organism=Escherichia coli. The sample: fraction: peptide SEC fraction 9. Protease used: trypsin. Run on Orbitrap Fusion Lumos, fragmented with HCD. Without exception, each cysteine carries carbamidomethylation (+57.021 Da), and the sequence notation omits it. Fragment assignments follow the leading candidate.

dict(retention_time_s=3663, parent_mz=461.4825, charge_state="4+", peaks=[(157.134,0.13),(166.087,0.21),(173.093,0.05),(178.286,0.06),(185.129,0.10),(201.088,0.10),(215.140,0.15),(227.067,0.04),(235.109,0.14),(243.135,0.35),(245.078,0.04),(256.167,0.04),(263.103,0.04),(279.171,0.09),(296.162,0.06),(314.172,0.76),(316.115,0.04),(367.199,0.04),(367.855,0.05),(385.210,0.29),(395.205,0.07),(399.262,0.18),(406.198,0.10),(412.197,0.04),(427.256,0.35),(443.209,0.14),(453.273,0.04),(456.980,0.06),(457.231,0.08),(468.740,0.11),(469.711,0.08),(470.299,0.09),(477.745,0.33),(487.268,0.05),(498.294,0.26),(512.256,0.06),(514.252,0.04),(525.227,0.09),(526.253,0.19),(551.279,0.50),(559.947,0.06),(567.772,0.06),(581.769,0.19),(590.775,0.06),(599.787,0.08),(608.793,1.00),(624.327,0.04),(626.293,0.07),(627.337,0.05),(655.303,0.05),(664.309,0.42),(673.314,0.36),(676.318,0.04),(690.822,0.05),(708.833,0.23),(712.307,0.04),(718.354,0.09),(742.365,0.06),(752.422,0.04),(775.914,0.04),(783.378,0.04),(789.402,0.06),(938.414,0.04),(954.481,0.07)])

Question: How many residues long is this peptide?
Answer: 16 residues long.

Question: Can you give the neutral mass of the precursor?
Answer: Using (m/z − 1.00728) × 4, the mass is 1841.901 Da.

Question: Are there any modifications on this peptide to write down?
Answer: Negative.

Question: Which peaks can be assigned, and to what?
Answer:
* 166.087 = y(1) +F
* 279.171 = y(2) +L
* 487.268 = y(4) +HA
* 624.327 = y(5) +H
* 752.422 = y(6) +K
* 954.481 = y(8) +SD
* 477.745 = y(8)^2
* 551.279 = y(9)^2 +F
* 367.855 = y(9)^3
* 608.793 = y(10)^2 +D
* 406.198 = y(10)^3
* 673.314 = y(11)^2 +E
* 708.833 = y(12)^2 +A
* 243.135 = b(2) +IE
* 314.172 = b(3) +A
* 427.256 = b(4) +L
* 498.294 = b(5) +A
* 627.337 = b(6) +E
* 742.365 = b(7) +D
* 559.947 = b(15)^3
* 468.740 = y(8)-18^2
* 599.787 = y(10)-18^2
* 664.309 = y(11)-18^2
* 296.162 = b(3)-18
* 215.140 = a(2)
* 399.262 = a(4)
* 470.299 = a(5)
* 456.980 = prec-18^4
* 157.134 = int. AL-28
* 173.093 = int. EA-28
* 185.129 = int. AL
* 201.088 = int. EA
* 227.067 = int. ED-18
* 235.109 = int. FS
* 245.078 = int. ED
* 256.167 = int. ALA
* 263.103 = int. DF
* 316.115 = int. AED
* 385.210 = int. EALA
* 457.231 = prec-18^4 13C

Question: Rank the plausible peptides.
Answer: IEALAEDFSDKHHALF - firm